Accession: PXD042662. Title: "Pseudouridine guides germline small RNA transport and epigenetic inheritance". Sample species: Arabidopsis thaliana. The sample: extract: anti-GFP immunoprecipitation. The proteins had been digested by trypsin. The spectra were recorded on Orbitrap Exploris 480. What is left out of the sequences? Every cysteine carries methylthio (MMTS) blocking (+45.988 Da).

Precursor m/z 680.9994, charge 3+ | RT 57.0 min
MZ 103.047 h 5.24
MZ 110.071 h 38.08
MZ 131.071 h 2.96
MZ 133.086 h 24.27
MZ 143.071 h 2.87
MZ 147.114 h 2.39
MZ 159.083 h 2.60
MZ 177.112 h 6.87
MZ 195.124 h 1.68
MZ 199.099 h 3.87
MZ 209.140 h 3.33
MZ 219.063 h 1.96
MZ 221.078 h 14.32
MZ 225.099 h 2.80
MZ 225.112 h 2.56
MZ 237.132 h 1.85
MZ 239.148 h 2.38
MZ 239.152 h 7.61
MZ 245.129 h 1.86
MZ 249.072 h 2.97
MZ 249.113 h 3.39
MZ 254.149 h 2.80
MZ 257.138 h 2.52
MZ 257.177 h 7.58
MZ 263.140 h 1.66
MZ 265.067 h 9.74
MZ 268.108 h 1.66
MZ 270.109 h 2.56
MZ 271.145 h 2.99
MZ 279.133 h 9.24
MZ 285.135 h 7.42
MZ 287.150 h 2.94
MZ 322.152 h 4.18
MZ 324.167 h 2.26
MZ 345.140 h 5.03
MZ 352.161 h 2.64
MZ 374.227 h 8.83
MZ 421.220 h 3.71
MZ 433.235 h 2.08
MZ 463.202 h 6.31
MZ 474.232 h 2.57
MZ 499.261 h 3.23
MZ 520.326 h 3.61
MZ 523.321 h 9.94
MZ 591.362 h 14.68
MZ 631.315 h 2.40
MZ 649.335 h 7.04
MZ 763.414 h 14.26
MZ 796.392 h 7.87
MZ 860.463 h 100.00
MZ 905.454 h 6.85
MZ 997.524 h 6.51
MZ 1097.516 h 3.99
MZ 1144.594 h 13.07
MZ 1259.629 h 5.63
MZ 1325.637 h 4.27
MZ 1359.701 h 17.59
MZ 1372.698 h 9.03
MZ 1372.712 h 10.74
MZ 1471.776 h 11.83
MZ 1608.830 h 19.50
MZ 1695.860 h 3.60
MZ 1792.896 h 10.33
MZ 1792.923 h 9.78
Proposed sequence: VCPSHVLDFHPGDAFVVR
Probability correct: 99%
Competing matches: -
Molecular formula: C92H137N25O24S2; Mass error: +2.6 ppm; Share of listed intensity explained: 58%; Cleavages seen: 12 of 17
Identified fragments: imm. H = 110.071 | a2 = 221.078 | internal SH = 225.099 | b2 = 249.072 | internal FH-28 = 257.138 | internal PGD = 270.109 | internal FH = 285.135 | internal PSH = 322.152 | internal SHV = 324.167 | internal PSHV = 421.220 | y9(2+) = 499.261 | y4 = 520.326 | y5 = 591.362 | internal PSHVLD = 649.335 | y7 = 763.414 | y8 = 860.463 | y9 = 997.524 | y10 = 1144.594 | y11 = 1259.629 | y12 = 1372.698 | y13 = 1471.776 | y14 = 1608.830 | y15 = 1695.860 | y16 = 1792.923